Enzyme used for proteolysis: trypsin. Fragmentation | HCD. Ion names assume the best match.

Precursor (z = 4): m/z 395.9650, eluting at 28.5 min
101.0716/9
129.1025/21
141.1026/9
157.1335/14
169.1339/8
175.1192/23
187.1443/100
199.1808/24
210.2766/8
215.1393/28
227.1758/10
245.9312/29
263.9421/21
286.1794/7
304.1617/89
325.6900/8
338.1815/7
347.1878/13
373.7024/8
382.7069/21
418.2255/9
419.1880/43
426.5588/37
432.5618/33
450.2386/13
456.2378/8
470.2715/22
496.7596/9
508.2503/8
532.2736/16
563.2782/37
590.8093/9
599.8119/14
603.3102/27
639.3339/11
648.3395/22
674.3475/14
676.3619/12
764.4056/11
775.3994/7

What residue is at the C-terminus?
Arginine (R)

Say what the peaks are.
y1 +R at 175.1192 | y2 +E at 304.1617 | y3 +D at 419.1880 | y4 +I at 532.2736 | y5 +A at 603.3102 | y6 +A at 674.3475 | y7 +T at 775.3994 | y11++ at 599.8119 | y12++ +P at 648.3395 | y12+++ at 432.5618 | y13+++ +A at 456.2378 | b2 +TI at 215.1393 | b3 +A at 286.1794 | y11-H2O++ at 590.8093 | a2 at 187.1443

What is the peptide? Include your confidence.
TIAPGKTHTAAIDER (confidence 0.99)

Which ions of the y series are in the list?
y1, y2, y3, y4, y5, y6, y7, y11, y12 and y13.

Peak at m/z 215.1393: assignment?
m/z 215.1393 is assigned as b2, that is, the first 2 residues (TI), charge 1+.

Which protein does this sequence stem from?
Serine/threonine-protein kinase Nek9 (NEK9, Q8TD19), residues 601 to 615.

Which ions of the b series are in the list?
b2 and b3.